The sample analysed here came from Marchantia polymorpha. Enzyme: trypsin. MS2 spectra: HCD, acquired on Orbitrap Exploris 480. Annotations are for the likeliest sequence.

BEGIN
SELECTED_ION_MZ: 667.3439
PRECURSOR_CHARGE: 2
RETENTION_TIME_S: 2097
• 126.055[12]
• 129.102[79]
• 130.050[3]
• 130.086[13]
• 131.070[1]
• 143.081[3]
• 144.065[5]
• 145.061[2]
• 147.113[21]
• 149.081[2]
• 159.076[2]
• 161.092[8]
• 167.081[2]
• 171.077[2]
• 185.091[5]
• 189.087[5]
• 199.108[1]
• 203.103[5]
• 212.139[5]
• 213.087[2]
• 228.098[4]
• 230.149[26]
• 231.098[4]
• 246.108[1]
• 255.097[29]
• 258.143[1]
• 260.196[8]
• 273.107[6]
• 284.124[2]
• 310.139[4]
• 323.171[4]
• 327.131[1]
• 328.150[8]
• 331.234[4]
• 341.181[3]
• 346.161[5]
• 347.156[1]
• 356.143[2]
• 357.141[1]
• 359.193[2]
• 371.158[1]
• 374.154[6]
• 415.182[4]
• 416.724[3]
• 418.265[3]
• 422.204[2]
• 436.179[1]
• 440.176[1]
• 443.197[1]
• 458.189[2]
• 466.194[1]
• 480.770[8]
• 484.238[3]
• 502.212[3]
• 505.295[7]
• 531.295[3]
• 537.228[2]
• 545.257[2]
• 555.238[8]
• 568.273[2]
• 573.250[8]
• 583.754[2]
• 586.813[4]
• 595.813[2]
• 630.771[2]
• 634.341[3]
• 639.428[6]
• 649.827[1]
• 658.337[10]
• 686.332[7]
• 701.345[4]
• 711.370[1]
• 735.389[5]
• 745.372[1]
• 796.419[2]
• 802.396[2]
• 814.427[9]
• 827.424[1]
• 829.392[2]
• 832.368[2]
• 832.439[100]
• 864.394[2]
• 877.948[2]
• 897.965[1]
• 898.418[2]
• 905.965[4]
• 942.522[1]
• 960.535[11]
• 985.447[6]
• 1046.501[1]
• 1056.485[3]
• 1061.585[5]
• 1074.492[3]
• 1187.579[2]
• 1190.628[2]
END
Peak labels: 129.102: y1-H2O | 130.086: y1-NH3 | 144.065: b1 | 147.113: y1 | 159.076: internal SA | 199.108: internal PT | 203.103: internal ET-CO | 212.139: internal TK-H2O | 213.087: internal ET-H2O | 228.098: internal SSA-H2O | 230.149: internal TK | 231.098: internal ET | 246.108: internal SSA | 255.097: b2-H2O | 260.196: y2 | 273.107: b2 | 310.139: internal PTE-H2O | 328.150: internal PTE | 331.234: y3 | 346.161: a3 | 356.143: b3-H2O | 359.193: y7-H2O++ | 374.154: b3 | 415.182: internal PTES | 416.724: y8++ | 418.265: y4 | 480.770: y9++ | 484.238: b4-H2O | 502.212: internal PTESS | 505.295: y5 | 531.295: y10++ | 573.250: internal PTESSA | 586.813: y11-H2O++ | 595.813: y11++ | 634.341: y6 | 658.337: p-H2O++ | 735.389: y7 | 814.427: y8-H2O | 829.392: b7 | 832.439: y8 | 898.418: b8-H2O | 942.522: y9-H2O | 960.535: y9 | 985.447: b9-H2O | 1046.501: a10 | 1056.485: b10-H2O | 1061.585: y10 | 1074.492: b10 | 1187.579: b11 | 1190.628: y11
Candidate sequences:
  [+42.0106]-TETKPTESSALK - near certain, 99%
Mods: acetylation on the N-terminus
Theoretical neutral mass: 1332.6773 Da
Bond coverage: 11 of 11
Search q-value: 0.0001
From protein: GDP-mannose 4,6-dehydratase (AXG93_673s1280, A0A176WK22)
Taxon: Marchantia polymorpha
Stretches of unproven order: none